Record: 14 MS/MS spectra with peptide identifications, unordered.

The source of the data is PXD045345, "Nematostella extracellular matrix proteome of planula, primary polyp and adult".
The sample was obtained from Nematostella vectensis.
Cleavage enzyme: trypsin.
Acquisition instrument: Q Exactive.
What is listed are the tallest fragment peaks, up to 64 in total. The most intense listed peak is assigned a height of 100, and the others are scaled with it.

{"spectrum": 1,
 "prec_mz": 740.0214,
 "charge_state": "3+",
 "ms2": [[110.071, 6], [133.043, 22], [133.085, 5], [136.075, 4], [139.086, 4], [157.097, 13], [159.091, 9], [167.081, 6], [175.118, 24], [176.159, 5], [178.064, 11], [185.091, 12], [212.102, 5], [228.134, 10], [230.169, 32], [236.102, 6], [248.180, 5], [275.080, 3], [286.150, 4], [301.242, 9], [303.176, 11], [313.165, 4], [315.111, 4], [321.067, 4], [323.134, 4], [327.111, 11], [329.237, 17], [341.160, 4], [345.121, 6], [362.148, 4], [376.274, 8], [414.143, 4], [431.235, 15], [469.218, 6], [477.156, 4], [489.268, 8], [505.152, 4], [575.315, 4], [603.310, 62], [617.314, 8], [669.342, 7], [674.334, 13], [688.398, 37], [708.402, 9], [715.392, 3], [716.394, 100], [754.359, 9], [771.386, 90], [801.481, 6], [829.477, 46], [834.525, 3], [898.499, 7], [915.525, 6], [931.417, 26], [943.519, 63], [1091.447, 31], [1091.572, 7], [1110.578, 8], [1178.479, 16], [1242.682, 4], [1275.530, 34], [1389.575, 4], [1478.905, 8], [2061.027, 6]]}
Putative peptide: [TMT6plex]-VC[Carbamidomethyl]GGLLNPSC[Carbamidomethyl]C[Carbamidomethyl]PGWQQR
Chance of being right: 99%
Chemical formula: C90[13C]4H149N28[15N]O27S3 | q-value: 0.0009 | From protein: EGF-like domain-containing protein (NEMVEDRAFT_v1g24372, A7SBY7) | Cleavage: one end was not made by the enzyme | Order not shown by the fragments: none
Peaks accounted for:
ion	m/z
b5+	716.394
y6+	771.386
b7+	943.519
b4+	603.310
b6+	829.477
a5+	688.398
y10+	1275.530
tag ion	230.169
y8+	1091.447
y7+	931.417
y1+	175.118
imm. C(cam)	133.043
b1+	329.237
y9+	1178.479
y3+	431.235
y5+	674.334
internal-PS-CO	157.097
internal-PS	185.091
internal-PSC[Carbamidomethyl]-H2O	327.111
y2+	303.176
internal-LN	228.134
y6-NH3+	754.359
a1+	301.242
imm. W	159.091
y4+	617.314
b9-NH3+	1110.578
b2+	489.268
a7+	915.525
internal-PS-H2O	167.081
a6+	801.481
internal-PSC[Carbamidomethyl]	345.121
internal-PGWQ	469.218
internal-NP	212.102
internal-C[Carbamidomethyl]PG	315.111
internal-PGW	341.160
internal-C[Carbamidomethyl]C[Carbamidomethyl]	321.067
y11+	1389.575
a4+	575.315
y2-NH3+	286.150
internal-PSC[Carbamidomethyl]C[Carbamidomethyl]	505.152
internal-C[Carbamidomethyl]GG	275.080

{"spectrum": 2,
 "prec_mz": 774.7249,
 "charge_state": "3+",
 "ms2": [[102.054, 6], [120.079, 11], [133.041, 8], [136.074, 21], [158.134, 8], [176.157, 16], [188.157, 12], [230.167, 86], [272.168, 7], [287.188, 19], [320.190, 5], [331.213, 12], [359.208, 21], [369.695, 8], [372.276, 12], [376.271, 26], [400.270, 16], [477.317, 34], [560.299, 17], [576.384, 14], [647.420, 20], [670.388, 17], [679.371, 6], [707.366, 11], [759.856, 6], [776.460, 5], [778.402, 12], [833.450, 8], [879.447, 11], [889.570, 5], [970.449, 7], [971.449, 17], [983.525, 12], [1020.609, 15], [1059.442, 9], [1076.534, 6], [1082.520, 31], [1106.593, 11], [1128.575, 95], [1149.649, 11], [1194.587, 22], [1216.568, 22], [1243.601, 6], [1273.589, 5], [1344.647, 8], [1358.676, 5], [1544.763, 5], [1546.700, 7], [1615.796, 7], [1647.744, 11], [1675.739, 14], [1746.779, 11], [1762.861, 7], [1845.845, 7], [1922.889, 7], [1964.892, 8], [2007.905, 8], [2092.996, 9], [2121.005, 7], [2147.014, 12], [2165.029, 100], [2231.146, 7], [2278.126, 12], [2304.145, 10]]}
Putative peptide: [TMT6plex]-GLC[Carbamidomethyl]FATVTDGLC[Carbamidomethyl]EAVTK[TMT6plex], carrying a sodium ion in place of a proton (+21.982 Da) at an undetermined site
Chance of being right: 90%
From protein: Uncharacterized protein (NEMVEDRAFT_v1g212, A7SBZ1)
Peaks accounted for:
ion	m/z
tag ion	230.167
y2+	477.317
y1+	376.271
b9+	1216.568
y4+	647.420
b1+	287.188
b3+	560.299
b2+	400.270
y3+	576.384
b13+	1675.739
a2+	372.276
b5+	778.402
b4+	707.366
imm. F	120.079
a13+	1647.744
y8+	1106.593
b6+	879.447
b14+	1746.779
y10+	1344.647
imm. C(cam)	133.041
b15+	1845.845
y15+	1922.889
y14+	1762.861
y13+	1615.796
b12+	1546.700
a4+	679.371
y9+	1243.601
imm. E	102.054
y12+	1544.763
y5+	776.460
b10+	1273.589

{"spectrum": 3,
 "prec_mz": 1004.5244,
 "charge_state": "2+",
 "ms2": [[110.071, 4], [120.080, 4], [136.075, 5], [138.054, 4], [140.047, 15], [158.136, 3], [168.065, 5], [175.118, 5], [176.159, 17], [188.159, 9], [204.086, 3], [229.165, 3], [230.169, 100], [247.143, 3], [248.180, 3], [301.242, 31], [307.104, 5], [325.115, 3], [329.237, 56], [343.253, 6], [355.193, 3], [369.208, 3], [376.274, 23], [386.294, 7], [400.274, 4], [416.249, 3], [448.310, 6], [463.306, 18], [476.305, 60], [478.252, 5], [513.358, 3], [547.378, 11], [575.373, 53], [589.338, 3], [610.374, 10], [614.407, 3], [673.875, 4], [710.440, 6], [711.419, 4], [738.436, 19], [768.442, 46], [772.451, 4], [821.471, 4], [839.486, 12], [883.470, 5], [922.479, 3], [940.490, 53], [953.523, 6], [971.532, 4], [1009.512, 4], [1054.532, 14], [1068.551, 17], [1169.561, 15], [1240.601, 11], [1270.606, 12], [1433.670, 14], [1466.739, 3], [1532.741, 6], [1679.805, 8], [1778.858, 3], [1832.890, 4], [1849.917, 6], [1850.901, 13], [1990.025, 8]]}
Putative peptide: [TMT6plex]-VFVYTNN[Deamidated]GDGTFSK[TMT6plex]
Chance of being right: 99%
Chemical formula: C86[13C]8H140N18[15N]2O28 | From protein: Integrin alpha-2 domain-containing protein (NEMVEDRAFT_v1g238305, A7RHH6) | Order not shown by the fragments: none
Peaks accounted for:
ion	m/z
tag ion	230.169
b2+	476.305
b1+	329.237
y7+	940.490
b3+	575.373
y5+	768.442
a1+	301.242
y1+	376.274
b4+	738.436
y2+	463.306
b7+	1068.551
y9+	1169.561
y11+	1433.670
b5+	839.486
y10+	1270.606
b9+	1240.601
a3+	547.378
y3+	610.374
y13+	1679.805
b6+	953.523
a2+	448.310
y12+	1532.741
a4+	710.440
y6+	883.470
imm. Y	136.075
y4+	711.419
imm. F	120.080
b5-H2O+	821.471
internal-FV	247.143
y7-H2O+	922.479

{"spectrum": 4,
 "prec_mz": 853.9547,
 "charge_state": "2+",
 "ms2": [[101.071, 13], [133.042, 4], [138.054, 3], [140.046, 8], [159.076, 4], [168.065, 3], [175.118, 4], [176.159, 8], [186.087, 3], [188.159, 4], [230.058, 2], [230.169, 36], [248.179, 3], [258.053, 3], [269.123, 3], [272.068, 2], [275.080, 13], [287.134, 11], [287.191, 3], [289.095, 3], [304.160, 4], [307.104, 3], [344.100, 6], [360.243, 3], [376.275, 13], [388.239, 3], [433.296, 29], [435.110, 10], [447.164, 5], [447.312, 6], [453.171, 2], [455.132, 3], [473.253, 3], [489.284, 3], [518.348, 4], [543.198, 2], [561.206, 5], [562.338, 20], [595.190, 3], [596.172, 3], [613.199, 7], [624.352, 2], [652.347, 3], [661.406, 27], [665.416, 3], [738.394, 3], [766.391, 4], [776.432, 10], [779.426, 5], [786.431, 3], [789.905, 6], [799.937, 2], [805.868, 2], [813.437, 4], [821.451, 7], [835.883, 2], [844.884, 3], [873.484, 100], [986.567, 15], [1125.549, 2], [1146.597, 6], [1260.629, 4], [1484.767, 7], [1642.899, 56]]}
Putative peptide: [TMT6plex]-GTTYNM[Oxidation]QFAAK[TMT6plex] via the M+1 peak
Chance of being right: 90%
Chemical formula: C70[13C]8H122N16[15N]2O22S | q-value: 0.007 | Order not shown by the fragments: M6-Q7
Peaks accounted for:
ion	m/z
tag ion	230.169
imm. Q	101.071
y1+	376.275
precursor-CH4SO++	821.451
y2+	447.312
y3+	518.348
b5+	766.391
y4+	665.416
a5+	738.394
b3+	489.284
a2+	360.243
b2+	388.239
b1+	287.191
b4+	652.347
a4+	624.352

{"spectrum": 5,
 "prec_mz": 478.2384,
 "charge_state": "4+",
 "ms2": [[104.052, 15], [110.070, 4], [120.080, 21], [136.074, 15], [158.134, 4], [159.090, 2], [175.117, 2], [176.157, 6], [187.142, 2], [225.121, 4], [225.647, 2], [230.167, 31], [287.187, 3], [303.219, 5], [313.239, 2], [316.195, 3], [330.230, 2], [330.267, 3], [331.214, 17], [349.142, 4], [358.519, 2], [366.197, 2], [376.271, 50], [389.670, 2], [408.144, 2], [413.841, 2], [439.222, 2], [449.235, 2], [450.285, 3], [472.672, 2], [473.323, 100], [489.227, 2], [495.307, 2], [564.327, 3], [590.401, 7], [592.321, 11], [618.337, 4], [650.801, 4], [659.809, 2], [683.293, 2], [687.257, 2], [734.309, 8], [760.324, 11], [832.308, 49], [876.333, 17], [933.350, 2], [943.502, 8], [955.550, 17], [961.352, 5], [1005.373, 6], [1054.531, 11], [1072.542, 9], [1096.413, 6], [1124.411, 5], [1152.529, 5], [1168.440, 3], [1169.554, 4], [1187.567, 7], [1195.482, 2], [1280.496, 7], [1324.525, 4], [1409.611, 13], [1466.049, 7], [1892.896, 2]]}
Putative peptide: [TMT6plex]-TFNMDEYVGLPK[TMT6plex] with a calcium ion in place of two protons (+37.947 Da); the site is not settled
Chance of being right: 90%
From protein: Glucosamine-6-phosphate isomerase (NEMVEDRAFT_v1g180131, A7RND1)
Peaks accounted for:
ion	m/z
y2+	473.323
y1+	376.271
tag ion	230.167
imm. F	120.080
b1+	331.214
b5+	876.333
imm. M	104.052
imm. Y	136.074
b3+	592.321
y8+	1187.567
b6+	1005.373
a1+	303.219
b9+	1324.525
y8-H2O+	1169.554
y9-H2O++	650.801
a3+	564.327
a2+	450.285
b7+	1168.440
y9++	659.809

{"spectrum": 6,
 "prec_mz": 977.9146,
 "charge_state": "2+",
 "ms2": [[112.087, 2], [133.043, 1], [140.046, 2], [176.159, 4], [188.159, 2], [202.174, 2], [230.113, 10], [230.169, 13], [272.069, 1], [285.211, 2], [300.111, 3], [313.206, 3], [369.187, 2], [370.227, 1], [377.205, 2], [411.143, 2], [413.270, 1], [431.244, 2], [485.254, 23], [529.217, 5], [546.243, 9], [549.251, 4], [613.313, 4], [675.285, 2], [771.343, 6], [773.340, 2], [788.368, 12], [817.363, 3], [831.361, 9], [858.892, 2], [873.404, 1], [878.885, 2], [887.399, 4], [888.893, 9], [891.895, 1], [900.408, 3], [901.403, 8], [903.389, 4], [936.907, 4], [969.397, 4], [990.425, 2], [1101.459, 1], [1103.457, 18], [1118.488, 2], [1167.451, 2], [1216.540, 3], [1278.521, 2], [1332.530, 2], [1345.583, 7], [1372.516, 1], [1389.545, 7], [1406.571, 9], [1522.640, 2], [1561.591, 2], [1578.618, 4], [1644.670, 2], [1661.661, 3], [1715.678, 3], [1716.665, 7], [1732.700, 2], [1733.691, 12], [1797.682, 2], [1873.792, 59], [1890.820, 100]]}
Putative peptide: [TMT6plex]-M[Oxidation]GDQC[Carbamidomethyl]QSDIEC[Carbamidomethyl]RPN
Chance of being right: 99%
Chemical formula: C72[13C]4H124N23[15N]O30S3 | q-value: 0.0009 | From protein: WAP domain-containing protein (NEMVEDRAFT_v1g113727, A7SCV5) | Cleavage: one end was not made by the enzyme | Order not shown by the fragments: G2-D3, C11-R12, P13-N14
Peaks accounted for:
ion	m/z
b3-CH4SO+	485.254
b8-CH4SO+	1103.457
tag ion	230.169
y6+	788.368
y2+	230.113
y11+	1406.571
y4+	546.243
b6-CH4SO+	901.403
y11-NH3+	1389.545
b10-CH4SO+	1345.583
y6-NH3+	771.343
y4-NH3+	529.217
precursor-NH3++	969.397
y7+	903.389
y13+	1578.618
b3+	549.251
b4-CH4SO+	613.313
b9-CH4SO+	1216.540
b5-CH4SO+	773.340
b8+	1167.451
y5+	675.285
y8+	990.425
y10+	1278.521
y3-NH3+	369.187
b1+	377.205
imm. R-NH3	112.087
y13-NH3+	1561.591
y9+	1118.488
b2-CH4SO+	370.227
imm. C(cam)	133.043
y9-NH3+	1101.459

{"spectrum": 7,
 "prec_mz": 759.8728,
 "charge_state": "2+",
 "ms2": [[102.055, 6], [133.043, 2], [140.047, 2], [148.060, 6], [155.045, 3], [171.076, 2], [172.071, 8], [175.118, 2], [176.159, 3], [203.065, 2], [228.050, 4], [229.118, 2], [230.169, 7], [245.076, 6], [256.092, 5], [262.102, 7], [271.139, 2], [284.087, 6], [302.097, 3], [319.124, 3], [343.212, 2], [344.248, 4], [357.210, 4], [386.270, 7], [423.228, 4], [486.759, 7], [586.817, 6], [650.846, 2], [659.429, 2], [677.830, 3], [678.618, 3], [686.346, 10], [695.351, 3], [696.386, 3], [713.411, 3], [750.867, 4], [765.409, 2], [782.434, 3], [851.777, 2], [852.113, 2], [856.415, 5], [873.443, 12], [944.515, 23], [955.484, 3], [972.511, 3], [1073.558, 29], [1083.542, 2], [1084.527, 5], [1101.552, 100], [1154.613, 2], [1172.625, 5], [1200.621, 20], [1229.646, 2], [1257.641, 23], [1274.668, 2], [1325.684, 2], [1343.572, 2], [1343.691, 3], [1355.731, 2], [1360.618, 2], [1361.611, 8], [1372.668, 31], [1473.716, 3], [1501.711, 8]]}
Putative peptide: [TMT6plex]-RPTEC[Carbamidomethyl]VEVGNE
Chance of being right: 99%
Chemical formula: C59[13C]4H104N17[15N]O23S | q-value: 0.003 | From protein: Uncharacterized protein (NEMVEDRAFT_v1g213955, A7SL33) | Cleavage: one end was not made by the enzyme | Order not shown by the fragments: P2-E4
Peaks accounted for:
ion	m/z
b7+	1101.552
a7+	1073.558
a6+	944.515
b9+	1257.641
b8+	1200.621
b5+	873.443
b10++	686.346
internal-GN	172.071
b1+	386.270
b6++	486.759
y2+	262.102
tag ion	230.169
y2-NH3+	245.076
y1+	148.060
imm. E	102.055
a8+	1172.625
b5-NH3+	856.415
b7-NH3+	1084.527
precursor-H2O++	750.867
b4+	713.411
y3-NH3+	302.097
b6+	972.511
y3+	319.124
b10-NH3++	677.830
b6-NH3+	955.484
b4-NH3+	696.386
a9+	1229.646
internal-VGN	271.139
imm. C(cam)	133.043
internal-VE	229.118
b7-H2O+	1083.542

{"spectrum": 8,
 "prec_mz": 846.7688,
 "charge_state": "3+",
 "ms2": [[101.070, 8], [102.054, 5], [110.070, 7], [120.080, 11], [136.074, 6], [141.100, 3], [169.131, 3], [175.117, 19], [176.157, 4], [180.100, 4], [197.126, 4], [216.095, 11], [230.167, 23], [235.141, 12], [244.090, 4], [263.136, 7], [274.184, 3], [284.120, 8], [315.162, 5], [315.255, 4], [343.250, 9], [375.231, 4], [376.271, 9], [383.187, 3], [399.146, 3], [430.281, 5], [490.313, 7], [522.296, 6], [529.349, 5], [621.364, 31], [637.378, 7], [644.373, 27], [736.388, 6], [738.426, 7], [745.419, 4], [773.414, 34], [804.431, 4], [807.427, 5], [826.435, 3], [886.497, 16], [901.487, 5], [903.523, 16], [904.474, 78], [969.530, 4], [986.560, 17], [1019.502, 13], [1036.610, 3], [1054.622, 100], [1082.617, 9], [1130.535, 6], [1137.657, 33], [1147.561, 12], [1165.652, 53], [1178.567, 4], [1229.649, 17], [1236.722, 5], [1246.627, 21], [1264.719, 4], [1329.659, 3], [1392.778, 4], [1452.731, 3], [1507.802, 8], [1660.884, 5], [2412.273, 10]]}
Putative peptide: TNVIEQHIQDFALQYTFNK[TMT6plex]
Chance of being right: 90%
Chemical formula: C113[13C]4H177N28[15N]O34 | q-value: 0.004 | From protein: Dolichyl-diphosphooligosaccharide--protein glycosyltransferase subunit 1 (NEMVEDRAFT_v1g241029, A7RVR9) | Order not shown by the fragments: T1-N2, I4-D10, F11-Q14
Peaks accounted for:
ion	m/z
tag ion	230.167
imm. F	120.080
b2+	216.095
y1+	376.271
imm. Q	101.070
y2+	490.313
imm. H	110.070
y3+	637.378
y4+	738.426
imm. Y	136.074
imm. E	102.054
b3+	315.162
y5+	901.487
b10+	1178.567

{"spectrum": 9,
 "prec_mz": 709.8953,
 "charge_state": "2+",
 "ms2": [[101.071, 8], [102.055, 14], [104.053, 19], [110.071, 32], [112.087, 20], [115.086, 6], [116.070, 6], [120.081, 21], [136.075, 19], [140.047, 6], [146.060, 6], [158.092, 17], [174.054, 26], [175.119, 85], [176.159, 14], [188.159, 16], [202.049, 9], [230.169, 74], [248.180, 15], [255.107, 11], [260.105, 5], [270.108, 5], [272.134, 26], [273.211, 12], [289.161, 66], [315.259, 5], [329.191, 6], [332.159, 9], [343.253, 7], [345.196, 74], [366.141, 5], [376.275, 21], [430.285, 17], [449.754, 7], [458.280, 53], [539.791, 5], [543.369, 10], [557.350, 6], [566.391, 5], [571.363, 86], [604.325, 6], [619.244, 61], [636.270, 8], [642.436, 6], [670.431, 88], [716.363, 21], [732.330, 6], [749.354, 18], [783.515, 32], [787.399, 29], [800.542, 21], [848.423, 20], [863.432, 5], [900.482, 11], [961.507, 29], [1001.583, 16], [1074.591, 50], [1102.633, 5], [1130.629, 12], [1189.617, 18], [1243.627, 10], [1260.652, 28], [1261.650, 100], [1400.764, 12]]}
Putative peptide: [TMT6plex]-DLLVLW[Dioxidation]ENR
Chance of being right: 90%
Chemical formula: C61[13C]4H104N15[15N]O19 | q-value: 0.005 | From protein: Spectrin beta chain (NEMVEDRAFT_v1g165235, A7S1C0) | Order not shown by the fragments: none
Peaks accounted for:
ion	m/z
b4+	670.431
b3+	571.363
y1+	175.119
b1+	345.196
tag ion	230.169
y2+	289.161
y4-NH3+	619.244
b2+	458.280
y8+	1074.591
b5+	783.515
y7+	961.507
y2-NH3+	272.134
imm. R-NH3	112.087
y6+	848.423
y5+	749.354
y1-NH3+	158.092
a2+	430.285
b6+	1001.583
imm. E	102.055
b7+	1130.629
a3+	543.369
internal-LW[Dioxidation]	332.159
y4+	636.270
a4+	642.436
y5-NH3+	732.330
a7+	1102.633

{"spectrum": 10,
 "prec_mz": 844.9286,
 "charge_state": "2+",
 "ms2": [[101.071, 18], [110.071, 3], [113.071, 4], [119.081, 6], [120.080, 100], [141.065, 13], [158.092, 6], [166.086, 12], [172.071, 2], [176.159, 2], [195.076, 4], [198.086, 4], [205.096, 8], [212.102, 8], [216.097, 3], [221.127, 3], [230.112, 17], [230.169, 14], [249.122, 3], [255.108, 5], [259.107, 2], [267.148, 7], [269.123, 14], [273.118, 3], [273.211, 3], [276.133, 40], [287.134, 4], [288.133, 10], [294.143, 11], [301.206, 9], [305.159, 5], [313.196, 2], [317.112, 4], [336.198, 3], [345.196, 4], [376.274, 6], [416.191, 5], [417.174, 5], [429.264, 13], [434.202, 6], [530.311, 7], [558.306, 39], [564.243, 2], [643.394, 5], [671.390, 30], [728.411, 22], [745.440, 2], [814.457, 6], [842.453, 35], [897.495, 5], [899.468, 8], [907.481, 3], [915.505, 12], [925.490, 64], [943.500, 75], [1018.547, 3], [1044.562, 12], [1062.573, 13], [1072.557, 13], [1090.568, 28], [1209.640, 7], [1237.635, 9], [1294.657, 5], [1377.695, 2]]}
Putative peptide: [TMT6plex]-AQELGNTFFGTQF
Chance of being right: 99%
Chemical formula: C75[13C]4H114N17[15N]O23 | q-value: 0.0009 | From protein: Uncharacterized protein (NEMVEDRAFT_v1g241995, A7S0I9) | Cleavage: one end was not made by the enzyme | Order not shown by the fragments: none
Peaks accounted for:
ion	m/z
imm. F	120.080
b7+	943.500
b7-H2O+	925.490
y2-H2O+	276.133
b3+	558.306
b6+	842.453
b4+	671.390
b8+	1090.568
b5+	728.411
imm. Q	101.071
internal-TQ	230.112
tag ion	230.169
internal-GTQ-H2O	269.123
b8-H2O+	1072.557
a8+	1062.573
b2+	429.264
y1+	166.086
a7+	915.505
y2+	294.143
b1+	301.206
b9+	1237.635
internal-FG	205.096
internal-TQ-H2O	212.102
a9+	1209.640
a3+	530.311
y4-H2O+	434.202
a6+	814.457
a4+	643.394
b10+	1294.657
internal-GNT-H2O	255.108
internal-NT-H2O	198.086
internal-GTQ	287.134
internal-TF-CO	221.127
a1+	273.211
internal-NT	216.097
internal-GNT	273.118
internal-TF	249.122
b11-H2O+	1377.695
internal-GN	172.071

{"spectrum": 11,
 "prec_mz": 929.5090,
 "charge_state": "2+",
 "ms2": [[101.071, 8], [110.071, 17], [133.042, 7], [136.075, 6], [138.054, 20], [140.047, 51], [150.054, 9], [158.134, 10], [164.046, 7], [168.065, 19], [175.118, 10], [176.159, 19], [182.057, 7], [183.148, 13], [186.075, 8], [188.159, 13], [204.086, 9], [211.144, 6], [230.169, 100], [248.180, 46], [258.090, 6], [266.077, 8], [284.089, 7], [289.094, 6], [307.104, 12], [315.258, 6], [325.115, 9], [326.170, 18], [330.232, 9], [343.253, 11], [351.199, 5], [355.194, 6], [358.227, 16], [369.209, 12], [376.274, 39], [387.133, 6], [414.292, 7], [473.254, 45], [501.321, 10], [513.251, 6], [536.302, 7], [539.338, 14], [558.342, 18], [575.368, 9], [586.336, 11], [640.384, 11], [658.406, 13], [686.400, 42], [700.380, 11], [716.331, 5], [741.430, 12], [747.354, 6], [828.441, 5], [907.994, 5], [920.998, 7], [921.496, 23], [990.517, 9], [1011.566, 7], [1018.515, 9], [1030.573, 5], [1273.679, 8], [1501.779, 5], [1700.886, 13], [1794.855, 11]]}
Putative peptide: [TMT6plex]-QDLNQW[Trp->Kynurenin]VTTYK[TMT6plex]
Chance of being right: 90%
Chemical formula: C78[13C]8H134N18[15N]2O25 | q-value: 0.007 | Order not shown by the fragments: none
Peaks accounted for:
ion	m/z
tag ion	230.169
b2+	473.254
y1+	376.274
a3+	558.342
b1+	358.227
y2+	539.338
y4+	741.430
y3+	640.384
b3+	586.336
b4+	700.380
b6+	1018.515
a1+	330.232
a6+	990.517
imm. Q	101.071
precursor-NH3++	920.998
imm. Y	136.075
b5+	828.441
y6+	1030.573

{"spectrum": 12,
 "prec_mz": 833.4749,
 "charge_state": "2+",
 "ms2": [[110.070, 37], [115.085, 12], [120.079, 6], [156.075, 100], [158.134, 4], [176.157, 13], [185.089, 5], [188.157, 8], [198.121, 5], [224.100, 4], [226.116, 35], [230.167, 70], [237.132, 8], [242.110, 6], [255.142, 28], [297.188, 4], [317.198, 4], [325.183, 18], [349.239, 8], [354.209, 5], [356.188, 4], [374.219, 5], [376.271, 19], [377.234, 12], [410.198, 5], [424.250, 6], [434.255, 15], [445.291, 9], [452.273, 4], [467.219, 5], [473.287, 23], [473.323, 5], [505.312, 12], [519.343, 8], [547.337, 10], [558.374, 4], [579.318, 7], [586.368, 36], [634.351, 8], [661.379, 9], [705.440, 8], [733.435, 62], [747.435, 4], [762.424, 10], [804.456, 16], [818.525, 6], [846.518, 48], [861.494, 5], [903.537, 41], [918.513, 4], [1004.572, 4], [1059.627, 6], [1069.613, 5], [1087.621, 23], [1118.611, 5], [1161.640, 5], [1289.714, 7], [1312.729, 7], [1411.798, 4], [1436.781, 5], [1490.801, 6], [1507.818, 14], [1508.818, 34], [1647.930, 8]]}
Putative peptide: [TMT6plex]-SGVIFIGPSPQVVH
Chance of being right: 99%
Chemical formula: C75[13C]4H125N18[15N]O20 | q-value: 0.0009 | Cleavage: one end was not made by the enzyme | Order not shown by the fragments: P8-S9, P10-Q11
Peaks accounted for:
ion	m/z
y1+	156.075
tag ion	230.167
b5+	733.435
b6+	846.518
b7+	903.537
imm. H	110.070
b4+	586.368
internal-PQ	226.116
y2+	255.142
b3+	473.287
b9+	1087.621
internal-PQV	325.183
a3+	445.291
a5+	705.440
y2-H2O+	237.132
y5+	579.318
b11+	1312.729
internal-GPS	242.110
a9+	1059.627
imm. F	120.079
a6+	818.525
internal-PQVV	424.250
y3+	354.209
internal-PS	185.089
b2+	374.219
b9-H2O+	1069.613
internal-PSPQ	410.198
internal-PQ-CO	198.121
b1+	317.198
a4+	558.374
b12+	1411.798
internal-GPS-H2O	224.100

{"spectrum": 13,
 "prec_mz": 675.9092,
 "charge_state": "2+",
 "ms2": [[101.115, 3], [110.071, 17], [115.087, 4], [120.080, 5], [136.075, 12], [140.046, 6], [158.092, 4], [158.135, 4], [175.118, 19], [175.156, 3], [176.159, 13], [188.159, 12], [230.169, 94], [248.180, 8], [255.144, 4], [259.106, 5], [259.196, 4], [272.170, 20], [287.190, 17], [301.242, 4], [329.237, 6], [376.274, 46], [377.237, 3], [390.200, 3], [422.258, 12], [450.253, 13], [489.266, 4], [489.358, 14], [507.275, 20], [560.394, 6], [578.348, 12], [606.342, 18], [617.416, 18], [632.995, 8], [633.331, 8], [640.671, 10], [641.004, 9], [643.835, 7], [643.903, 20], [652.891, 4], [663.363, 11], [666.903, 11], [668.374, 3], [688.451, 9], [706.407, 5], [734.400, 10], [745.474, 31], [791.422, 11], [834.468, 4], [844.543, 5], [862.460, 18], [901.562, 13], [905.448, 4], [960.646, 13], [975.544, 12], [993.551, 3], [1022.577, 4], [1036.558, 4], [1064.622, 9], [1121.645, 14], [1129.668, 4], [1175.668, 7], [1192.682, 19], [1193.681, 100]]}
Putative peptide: [TMT6plex]-GYGVGAGALK[TMT6plex]
Chance of being right: 99%
Chemical formula: C56[13C]8H105N13[15N]2O16 | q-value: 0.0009 | From protein: Cysteine and glycine-rich protein (muscle Lim 1.2, I2G9D7) | Cleavage: one end was not made by the enzyme | Order not shown by the fragments: none
Peaks accounted for:
ion	m/z
tag ion	230.169
y1+	376.274
y6+	745.474
b3+	507.275
b4+	606.342
b8+	862.460
y4+	617.416
b1+	287.190
y2+	489.358
y8+	901.562
b2+	450.253
b9+	975.544
a4+	578.348
a2+	422.258
imm. Y	136.075
b7+	791.422
precursor-H2O++	666.903
b5+	663.363
b6+	734.400
y9+	1064.622
y5+	688.451
y3+	560.394
y7+	844.543
a6+	706.407
a8+	834.468
a1+	259.196
b3-H2O+	489.266

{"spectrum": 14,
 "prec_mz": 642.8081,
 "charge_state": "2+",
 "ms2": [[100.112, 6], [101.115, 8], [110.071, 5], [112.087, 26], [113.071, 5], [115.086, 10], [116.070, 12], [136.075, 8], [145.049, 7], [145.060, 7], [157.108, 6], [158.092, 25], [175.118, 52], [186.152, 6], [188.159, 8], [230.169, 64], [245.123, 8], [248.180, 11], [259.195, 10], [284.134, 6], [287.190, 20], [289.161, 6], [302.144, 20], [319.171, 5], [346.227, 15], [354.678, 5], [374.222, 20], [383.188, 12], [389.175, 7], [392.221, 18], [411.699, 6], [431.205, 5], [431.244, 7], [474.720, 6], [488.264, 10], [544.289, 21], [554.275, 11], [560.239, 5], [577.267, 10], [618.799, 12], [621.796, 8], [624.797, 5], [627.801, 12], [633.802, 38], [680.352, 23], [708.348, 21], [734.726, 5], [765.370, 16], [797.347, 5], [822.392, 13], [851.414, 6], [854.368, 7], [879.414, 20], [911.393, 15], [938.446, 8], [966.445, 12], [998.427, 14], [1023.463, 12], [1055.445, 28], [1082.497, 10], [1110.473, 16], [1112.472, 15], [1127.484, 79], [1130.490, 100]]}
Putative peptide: [TMT6plex]-GSGGGYGGGSGSR
Chance of being right: 99%
Chemical formula: C48[13C]4H82N17[15N]O20 | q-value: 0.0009 | From protein: Keratin, type I cytoskeletal 9 (KRT9, P35527) | Cleavage: one end was not made by the enzyme | Order not shown by the fragments: G5-Y6
Peaks accounted for:
ion	m/z
tag ion	230.169
y1+	175.118
precursor-H2O++	633.802
imm. R-NH3	112.087
y1-NH3+	158.092
a6+	680.352
b6+	708.348
b9+	879.414
b1+	287.190
b2+	374.222
y3-NH3+	302.144
b7+	765.370
a2+	346.227
y11+	911.393
y12+	998.427
b8+	822.392
b11+	1023.463
b10+	966.445
a1+	259.195
y7+	577.267
b4+	488.264
imm. Y	136.075
a10+	938.446
y2-NH3+	245.123
b3+	431.244
y10+	854.368
y4-NH3+	389.175
a9+	851.414
y1-H2O+	157.108
y7-NH3+	560.239
y9+	797.347
y3+	319.171